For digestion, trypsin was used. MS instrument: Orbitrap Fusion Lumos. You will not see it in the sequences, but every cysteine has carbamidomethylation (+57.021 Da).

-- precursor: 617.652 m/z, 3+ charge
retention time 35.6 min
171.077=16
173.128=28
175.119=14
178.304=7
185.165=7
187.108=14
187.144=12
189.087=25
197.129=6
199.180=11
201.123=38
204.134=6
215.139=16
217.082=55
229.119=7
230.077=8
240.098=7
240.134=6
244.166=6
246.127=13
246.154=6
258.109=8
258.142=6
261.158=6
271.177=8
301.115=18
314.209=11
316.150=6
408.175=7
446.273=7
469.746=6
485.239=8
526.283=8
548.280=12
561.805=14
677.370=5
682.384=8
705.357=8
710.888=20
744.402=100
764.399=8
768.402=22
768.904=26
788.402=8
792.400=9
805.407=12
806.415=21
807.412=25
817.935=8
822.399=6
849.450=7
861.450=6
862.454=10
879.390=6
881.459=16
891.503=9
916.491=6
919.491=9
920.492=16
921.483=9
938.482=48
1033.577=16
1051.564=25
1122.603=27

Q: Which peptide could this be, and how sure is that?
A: TN[+0.9840]VN[+0.9840]GGAIALGHPVGTSGAR
Confidence: 95%

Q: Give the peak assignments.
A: 175.12 y1+; 189.09 a2+; 197.13 int PV; 217.08 b2+; 230.08 int N[+0.9840]GG; 246.15 y2+; 301.12 int N[+0.9840]GGA; 316.15 b3+; 469.75 y10++; 526.28 y11++; 548.28 y6+; 561.81 y12++; 710.89 y16++; 744.40 y8+; 768.40 y17++; 768.90 y17++ isotope; 817.94 y18++; 881.46 y9+; 938.48 y10+; 1051.56 y11+; 1122.60 y12+